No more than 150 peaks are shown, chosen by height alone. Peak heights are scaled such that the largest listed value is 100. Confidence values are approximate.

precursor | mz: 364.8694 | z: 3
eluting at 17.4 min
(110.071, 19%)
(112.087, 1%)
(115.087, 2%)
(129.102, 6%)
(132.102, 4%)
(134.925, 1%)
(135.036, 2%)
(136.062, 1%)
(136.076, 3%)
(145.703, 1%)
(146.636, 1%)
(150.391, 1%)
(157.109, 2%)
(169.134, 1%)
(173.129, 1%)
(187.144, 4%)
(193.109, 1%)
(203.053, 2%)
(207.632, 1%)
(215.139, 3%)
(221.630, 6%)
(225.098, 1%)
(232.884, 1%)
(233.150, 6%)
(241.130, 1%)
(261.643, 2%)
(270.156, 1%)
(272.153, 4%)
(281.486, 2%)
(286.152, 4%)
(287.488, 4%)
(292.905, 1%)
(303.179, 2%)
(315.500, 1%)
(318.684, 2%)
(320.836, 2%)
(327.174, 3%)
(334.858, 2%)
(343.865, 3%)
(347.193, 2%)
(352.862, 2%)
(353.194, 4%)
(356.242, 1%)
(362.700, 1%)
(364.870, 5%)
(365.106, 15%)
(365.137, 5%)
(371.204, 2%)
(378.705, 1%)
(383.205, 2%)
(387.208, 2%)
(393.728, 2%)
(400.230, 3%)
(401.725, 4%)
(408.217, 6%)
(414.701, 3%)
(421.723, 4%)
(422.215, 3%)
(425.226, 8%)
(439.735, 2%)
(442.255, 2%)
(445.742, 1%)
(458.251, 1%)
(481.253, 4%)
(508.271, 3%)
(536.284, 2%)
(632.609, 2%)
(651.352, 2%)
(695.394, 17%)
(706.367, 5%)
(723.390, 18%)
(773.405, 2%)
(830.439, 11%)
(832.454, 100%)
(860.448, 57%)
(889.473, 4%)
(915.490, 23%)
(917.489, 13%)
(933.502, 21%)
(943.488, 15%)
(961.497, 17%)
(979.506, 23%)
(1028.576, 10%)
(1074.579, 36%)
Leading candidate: RERPPSHTL (near certain, 99%)
Mods: none
Calculated mass: 1091.5836 Da
Intensity explained: 58%
Backbone bonds with an ion: 7 of 8
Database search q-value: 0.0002
Residues the ladder does not order: R1-E2
Assigned peaks: 832.45: a7; 860.45: b7; 933.50: a8; 110.07: H immonium; 723.39: b6; 961.50: b8; 695.39: a6; 943.49: b8-H2O; 425.23: b3-NH3; 221.63: b3^2+; 233.15: y2; 706.37: b6-NH3; 364.87: precursor^3+; 132.10: y1; 353.19: b6-H2O^2+; 421.72: b7-H2O^2+; 286.15: b2; 481.25: b8^2+; 215.14: y2-H2O; 422.22: b7-NH3^2+; 383.21: int(ERP); 536.28: y5-H2O; 651.35: y6; 261.64: b4-NH3^2+; 318.68: b5^2+; 442.26: b3; 112.09: R-NH3 immonium; 270.16: b4^2+

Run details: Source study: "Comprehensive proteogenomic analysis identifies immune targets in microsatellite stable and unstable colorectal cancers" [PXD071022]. Sample organism: Homo sapiens. The sample: material: primary tumor tissue (large intestine); clinical group: colorectal adenocarcinoma; extract: HLA class I peptides (W6/32 immunoprecipitation). No protease digestion was performed before the peptides were measured. These spectra were measured on Orbitrap Ascend.